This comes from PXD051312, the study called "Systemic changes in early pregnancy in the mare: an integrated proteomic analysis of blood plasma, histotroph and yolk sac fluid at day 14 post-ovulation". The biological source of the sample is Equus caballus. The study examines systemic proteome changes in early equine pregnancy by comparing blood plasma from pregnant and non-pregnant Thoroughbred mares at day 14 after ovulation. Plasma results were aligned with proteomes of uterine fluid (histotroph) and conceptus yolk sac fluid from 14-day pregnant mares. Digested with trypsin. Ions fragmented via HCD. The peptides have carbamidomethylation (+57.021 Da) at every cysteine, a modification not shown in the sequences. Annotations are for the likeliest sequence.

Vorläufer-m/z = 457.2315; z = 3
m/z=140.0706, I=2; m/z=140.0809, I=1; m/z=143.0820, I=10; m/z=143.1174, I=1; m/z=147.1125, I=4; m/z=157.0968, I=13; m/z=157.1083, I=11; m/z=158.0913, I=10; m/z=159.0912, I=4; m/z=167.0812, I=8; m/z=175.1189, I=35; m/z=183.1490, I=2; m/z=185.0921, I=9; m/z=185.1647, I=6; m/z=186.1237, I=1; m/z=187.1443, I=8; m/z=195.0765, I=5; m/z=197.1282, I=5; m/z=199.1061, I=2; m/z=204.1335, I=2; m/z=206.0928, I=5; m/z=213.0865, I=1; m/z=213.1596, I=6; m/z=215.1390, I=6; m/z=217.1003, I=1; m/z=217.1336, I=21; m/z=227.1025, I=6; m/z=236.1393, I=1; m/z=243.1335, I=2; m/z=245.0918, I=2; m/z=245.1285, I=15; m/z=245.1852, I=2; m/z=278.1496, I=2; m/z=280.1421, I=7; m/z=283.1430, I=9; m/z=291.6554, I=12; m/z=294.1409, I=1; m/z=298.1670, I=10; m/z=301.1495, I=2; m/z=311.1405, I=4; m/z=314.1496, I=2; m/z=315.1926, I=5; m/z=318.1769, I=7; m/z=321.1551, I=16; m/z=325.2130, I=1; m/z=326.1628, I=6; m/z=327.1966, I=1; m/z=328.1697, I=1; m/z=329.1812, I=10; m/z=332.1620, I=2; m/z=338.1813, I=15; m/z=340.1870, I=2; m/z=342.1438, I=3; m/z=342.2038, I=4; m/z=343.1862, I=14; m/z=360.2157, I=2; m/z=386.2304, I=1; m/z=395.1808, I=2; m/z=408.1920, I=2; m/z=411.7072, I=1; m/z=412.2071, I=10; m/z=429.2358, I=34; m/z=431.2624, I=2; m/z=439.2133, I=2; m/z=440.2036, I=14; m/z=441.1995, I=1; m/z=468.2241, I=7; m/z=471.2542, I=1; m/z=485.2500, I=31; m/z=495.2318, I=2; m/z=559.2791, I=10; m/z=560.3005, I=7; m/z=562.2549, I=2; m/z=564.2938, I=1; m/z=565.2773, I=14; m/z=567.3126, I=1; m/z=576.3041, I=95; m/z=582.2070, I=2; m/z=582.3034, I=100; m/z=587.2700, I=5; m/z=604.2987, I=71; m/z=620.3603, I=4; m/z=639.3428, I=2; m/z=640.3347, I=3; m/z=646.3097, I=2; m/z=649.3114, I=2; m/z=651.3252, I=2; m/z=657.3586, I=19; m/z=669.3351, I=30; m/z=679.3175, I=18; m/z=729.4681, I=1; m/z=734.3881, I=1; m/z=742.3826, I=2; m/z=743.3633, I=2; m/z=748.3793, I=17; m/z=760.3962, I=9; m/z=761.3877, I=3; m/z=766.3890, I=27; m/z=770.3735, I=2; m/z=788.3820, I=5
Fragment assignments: 582.3034 is y4+ | 576.3041 is a4+ | 604.2987 is b4+ | 175.1189 is y1+ | 429.2358 is a3+ | 485.2500 is y3+ | 669.3351 is y5+ | 766.3890 is y6+ | 217.1336 is int(FP-CO) | 748.3793 is y6-H2O+ | 321.1551 is y2-NH3+ | 338.1813 is y2+ | 245.1285 is int(FP) | 343.1862 is b2+ | 565.2773 is y4-NH3+ | 440.2036 is b3-NH3+ | 157.0968 is int(PS-CO) | 291.6554 is y4++ | 157.1083 is y1-H2O+ | 158.0913 is y1-NH3+ | 185.0921 is int(PS) | 283.1430 is y4-NH3++ | 167.0812 is int(PS-H2O) | 468.2241 is y3-NH3+ | 326.1628 is b2-NH3+ | 315.1926 is a2+ | 587.2700 is b4-NH3+ | 788.3820 is b6+ | 159.0912 is immonium W | 311.1405 is int(FY) | 651.3252 is y5-H2O+ | 408.1920 is int(PFY) | 332.1620 is int(FPS) | 314.1496 is int(FPS-H2O) | 770.3735 is b6-H2O+ | 564.2938 is y4-H2O+ | 294.1409 is b4-NH3++
Possible identities:
1. RWNFPSPFYR	very strong
Formula: C67H88N18O14
Monoisotopic mass: 1368.6727 Da
Bonds covered: 7 of 9
Protein: Tartrate-resistant acid phosphatase type 5 (ACP5, F6WFF6)
Organism: Equus caballus
Precursor neutral mass: 1368.673 Da
Residues whose order the peaks leave open: R1-W2, N3-F4